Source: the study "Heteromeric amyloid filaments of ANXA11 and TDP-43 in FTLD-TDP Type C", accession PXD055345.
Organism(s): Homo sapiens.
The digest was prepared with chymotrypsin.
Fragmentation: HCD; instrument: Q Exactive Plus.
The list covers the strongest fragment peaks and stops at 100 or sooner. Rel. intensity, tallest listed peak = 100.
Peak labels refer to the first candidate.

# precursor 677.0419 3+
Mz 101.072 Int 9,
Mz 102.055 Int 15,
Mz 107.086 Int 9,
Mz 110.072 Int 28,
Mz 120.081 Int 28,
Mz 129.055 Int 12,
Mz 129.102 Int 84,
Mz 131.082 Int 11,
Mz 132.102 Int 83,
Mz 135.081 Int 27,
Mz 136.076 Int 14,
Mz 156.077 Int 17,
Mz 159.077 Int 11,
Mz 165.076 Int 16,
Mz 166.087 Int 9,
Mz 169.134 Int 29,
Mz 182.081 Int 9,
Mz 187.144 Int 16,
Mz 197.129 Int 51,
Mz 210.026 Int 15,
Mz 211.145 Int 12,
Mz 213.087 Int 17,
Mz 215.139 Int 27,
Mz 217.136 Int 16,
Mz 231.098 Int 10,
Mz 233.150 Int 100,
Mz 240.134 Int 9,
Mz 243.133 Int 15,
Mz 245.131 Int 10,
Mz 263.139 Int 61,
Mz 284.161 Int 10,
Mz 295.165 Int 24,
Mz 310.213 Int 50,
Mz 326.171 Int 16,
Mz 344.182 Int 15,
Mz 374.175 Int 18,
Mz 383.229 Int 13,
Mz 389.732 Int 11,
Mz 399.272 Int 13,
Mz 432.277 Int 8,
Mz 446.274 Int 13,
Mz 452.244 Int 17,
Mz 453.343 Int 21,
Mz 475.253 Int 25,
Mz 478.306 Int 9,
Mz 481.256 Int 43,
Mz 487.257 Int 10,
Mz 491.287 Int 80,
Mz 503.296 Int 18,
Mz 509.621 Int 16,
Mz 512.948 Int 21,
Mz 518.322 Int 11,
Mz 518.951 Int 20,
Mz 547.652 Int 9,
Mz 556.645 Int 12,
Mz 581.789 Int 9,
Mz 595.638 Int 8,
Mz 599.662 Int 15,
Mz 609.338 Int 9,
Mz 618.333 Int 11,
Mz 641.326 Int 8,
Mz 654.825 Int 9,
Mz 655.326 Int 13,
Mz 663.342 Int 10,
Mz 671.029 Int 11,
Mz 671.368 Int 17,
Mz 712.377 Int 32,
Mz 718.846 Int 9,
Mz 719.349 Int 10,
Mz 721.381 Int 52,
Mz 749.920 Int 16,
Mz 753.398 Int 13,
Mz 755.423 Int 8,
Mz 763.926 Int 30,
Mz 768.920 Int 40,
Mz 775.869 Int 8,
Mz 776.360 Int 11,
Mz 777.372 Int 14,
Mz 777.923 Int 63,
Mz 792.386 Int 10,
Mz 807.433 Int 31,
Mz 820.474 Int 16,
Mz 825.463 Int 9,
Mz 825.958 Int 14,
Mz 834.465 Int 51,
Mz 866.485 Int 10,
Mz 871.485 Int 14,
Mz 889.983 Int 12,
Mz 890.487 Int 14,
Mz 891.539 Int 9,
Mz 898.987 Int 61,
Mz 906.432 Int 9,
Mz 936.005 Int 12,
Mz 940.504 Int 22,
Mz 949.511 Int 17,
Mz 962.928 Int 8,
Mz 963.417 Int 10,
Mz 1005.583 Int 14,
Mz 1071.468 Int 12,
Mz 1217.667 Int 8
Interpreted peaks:
  132.102 y1 +L
  233.150 y2 +T
  399.272 b4
  389.732 b7²⁺ +HLE
  891.539 b8 +I
  446.274 b8²⁺
  1005.583 b9 +N
  503.296 b9²⁺
  1217.667 b11 +PD
  609.338 b11²⁺
  721.381 b13²⁺ +HS
  777.923 b14²⁺ +I
  834.465 b15²⁺ +I
  898.987 b16²⁺ +E
  949.511 b17²⁺ +T
  215.139 y2-H2O
  344.182 y3-H2O
  518.322 b5-H2O
  712.377 b13-H2O²⁺
  768.920 b14-H2O²⁺
  825.463 b15-H2O²⁺
  825.958 b15-NH3²⁺
  889.983 b16-H2O²⁺
  940.504 b17-H2O²⁺
  671.368 p-NH3³⁺
  663.342 int(PDHSII)
  102.055 imm E
  110.072 imm H
  890.487 b16-H2O²⁺+i
Peptide: AAKKHLEINPDHSIIETL
Estimated confidence: 0.99
Competing matches: nothing close
Modifications: none; Theoretical neutral mass: 2028.1004 Da; Matched intensity: 38%; Precursor neutral mass: 2028.104 Da; Termini: one end was not made by the enzyme; Stretches of unproven order: A1-K4, H5-E7, P10-D11, H12-S13